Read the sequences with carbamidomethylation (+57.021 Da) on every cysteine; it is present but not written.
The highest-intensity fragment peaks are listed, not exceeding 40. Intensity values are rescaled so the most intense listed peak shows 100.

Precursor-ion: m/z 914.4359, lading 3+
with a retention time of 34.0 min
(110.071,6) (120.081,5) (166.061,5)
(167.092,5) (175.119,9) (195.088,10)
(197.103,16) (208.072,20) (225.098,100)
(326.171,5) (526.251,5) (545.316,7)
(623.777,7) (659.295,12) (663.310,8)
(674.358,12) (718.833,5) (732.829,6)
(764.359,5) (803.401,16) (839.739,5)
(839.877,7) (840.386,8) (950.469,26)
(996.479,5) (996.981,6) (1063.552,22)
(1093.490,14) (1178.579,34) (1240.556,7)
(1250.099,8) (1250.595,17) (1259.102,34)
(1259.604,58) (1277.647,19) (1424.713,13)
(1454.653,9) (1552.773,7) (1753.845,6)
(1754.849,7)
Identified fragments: 175.119 (y1) | 545.316 (y4) | 674.358 (y5) | 803.401 (y6) | 950.469 (y7) | 1063.552 (y8) | 1178.579 (y9) | 1277.647 (y10) | 1424.713 (y11) | 1552.773 (y13) | 1753.845 (y15) | 996.479 (y17 2+) | 1259.102 (y22 2+) | 839.739 (y22 3+) | 225.098 (b2) | 623.777 (b12 2+) | 659.295 (b13 2+) | 732.829 (b14 2+) | 839.877 (b16 2+) | 1250.099 (y22-H2O 2+) | 1250.595 (y22-NH3 2+) | 197.103 (a2) | 326.171 (internal PLD) | 526.251 (internal PLDAE) | 663.310 (internal PLDAEH) | 110.071 (H immonium) | 120.081 (F immonium) | 840.386 (b16 2+ isotope) | 996.981 (y17 2+ isotope) | 1259.604 (y22 2+ isotope) | 1754.849 (y15 isotope)
Likeliest peptide: SHPLDAEHTSNGAFVDLFEENQKR (99%)
PTMs: none; Chemical formula: C118H177N35O41; Error: +0.6 ppm; Share of listed intensity explained: 86%; Bonds covered: 14 of 23; Measured neutral mass: 2740.286 Da; Order not fixed by the main ion series: S1-H2, P3-E7, H8-T9, S10-N11, N21-K23

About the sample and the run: The specimen is from Prevotella intermedia ATCC 25611 = DSM 20706. Experimental condition: strain: ATCC 25611. The protease used was trypsin. The experiment used Orbitrap Fusion Lumos as its mass spectrometer.